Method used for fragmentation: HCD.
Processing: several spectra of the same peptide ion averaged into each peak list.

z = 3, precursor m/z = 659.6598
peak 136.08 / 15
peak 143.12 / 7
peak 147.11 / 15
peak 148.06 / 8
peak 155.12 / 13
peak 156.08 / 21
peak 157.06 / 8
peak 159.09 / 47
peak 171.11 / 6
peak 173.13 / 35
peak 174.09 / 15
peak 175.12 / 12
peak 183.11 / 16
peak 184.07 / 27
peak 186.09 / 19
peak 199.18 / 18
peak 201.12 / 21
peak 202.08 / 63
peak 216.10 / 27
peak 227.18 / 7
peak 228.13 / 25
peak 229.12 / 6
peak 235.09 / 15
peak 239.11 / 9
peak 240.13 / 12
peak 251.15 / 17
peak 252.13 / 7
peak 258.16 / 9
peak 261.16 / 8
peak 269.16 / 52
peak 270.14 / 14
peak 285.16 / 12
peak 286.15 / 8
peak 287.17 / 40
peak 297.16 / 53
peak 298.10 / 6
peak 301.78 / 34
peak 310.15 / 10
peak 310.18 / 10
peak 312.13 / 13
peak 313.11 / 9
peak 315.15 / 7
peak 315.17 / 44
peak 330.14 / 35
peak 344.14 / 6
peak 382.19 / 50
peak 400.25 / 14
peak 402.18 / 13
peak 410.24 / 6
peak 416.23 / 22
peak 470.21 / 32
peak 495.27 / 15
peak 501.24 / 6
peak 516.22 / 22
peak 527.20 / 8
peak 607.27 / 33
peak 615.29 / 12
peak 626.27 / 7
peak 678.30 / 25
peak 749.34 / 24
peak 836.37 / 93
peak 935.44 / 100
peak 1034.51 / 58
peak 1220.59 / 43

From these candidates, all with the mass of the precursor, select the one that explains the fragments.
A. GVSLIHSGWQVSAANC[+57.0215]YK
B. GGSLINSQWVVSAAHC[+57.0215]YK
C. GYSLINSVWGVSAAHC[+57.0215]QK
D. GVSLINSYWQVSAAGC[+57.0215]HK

Choice B, GGSLINSQWVVSAAHC[+57.0215]YK.

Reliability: 99%
Fragment ions:
* 136.08 = Y immonium
* 147.11 = y1
* 159.09 = W immonium
* 173.13 = int SL-CO
* 174.09 = a3
* 183.11 = int SL-H2O
* 184.07 = b3-H2O
* 199.18 = int LI-CO
* 201.12 = int SL
* 202.08 = b3
* 216.10 = int SQ
* 227.18 = int LI
* 228.13 = int IN
* 258.16 = int WV-CO
* 286.15 = int WV
* 287.17 = a4
* 297.16 = b4-H2O
* 298.10 = int HC[+57.0215]
* 310.18 = y2
* 312.13 = int NSQ-H2O
* 315.15 = int QW
* 315.17 = b4
* 330.14 = int NSQ
* 402.18 = int SQW
* 410.24 = b5-H2O
* 470.21 = y3
* 501.24 = int SQWV
* 516.22 = int NSQW
* 607.27 = y4
* 678.30 = y5
* 749.34 = y6
* 836.37 = y7
* 935.44 = y8
* 1034.51 = y9
* 1220.59 = y10